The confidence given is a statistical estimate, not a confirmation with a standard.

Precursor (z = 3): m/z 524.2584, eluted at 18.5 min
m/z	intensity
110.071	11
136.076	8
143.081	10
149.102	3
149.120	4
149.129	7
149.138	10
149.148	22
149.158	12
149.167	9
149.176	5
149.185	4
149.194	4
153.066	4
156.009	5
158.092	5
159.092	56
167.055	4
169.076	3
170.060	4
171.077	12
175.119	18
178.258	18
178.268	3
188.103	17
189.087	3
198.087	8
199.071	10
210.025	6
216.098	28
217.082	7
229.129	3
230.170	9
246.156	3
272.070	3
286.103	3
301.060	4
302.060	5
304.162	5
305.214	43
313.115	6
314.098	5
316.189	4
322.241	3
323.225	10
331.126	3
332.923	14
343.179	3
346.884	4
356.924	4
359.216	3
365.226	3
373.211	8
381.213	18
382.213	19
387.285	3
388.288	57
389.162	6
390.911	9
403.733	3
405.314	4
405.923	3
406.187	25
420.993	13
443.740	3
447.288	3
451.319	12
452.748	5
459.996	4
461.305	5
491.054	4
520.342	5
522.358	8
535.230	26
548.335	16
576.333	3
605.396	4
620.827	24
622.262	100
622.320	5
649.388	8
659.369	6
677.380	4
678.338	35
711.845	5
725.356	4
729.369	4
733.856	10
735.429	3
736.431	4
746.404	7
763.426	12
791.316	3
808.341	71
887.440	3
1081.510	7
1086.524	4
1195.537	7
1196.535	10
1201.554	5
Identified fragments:
ion	m/z
y1-NH3	158.09
immonium W	159.09
y1	175.12
a2	188.10
int. TD-CO	189.09
b2-H2O	198.09
b2-NH3	199.07
b2	216.10
int. TD	217.08
y2-NH3	229.13
y2	246.16
whole tag	305.21
b3-H2O	313.12
b3-NH3	314.10
b3	331.13
b4-H2O++	373.21
b4++	382.21
y3-NH3	389.16
y3	406.19
int. DK(tmtpro)-CO	520.34
y4	535.23
int. DK(tmtpro)	548.34
y7++	620.83
y5	622.26
int. TDK(tmtpro)	649.39
y8++	678.34
a4	735.43
b4-NH3	746.40
b4	763.43
y6-NH3	791.32
y6	808.34
Rank 1: NTDK(tmtpro)WSEC(cam)AR 99%
Modifications: a TMTpro tag on K4 and carbamidomethylation on C8
Monoisotopic mass: 1569.7530 Da
Explained intensity: 55%
Bond coverage: 8 of 9
Observed mass: 1569.753 Da
Residues whose order the peaks leave open: N1-T2

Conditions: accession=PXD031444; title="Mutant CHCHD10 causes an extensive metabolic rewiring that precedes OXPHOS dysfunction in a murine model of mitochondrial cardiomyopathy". The sample was obtained from Mus musculus. Proteolysis was carried out with trypsin. Acquisition: HCD on Orbitrap Fusion Lumos.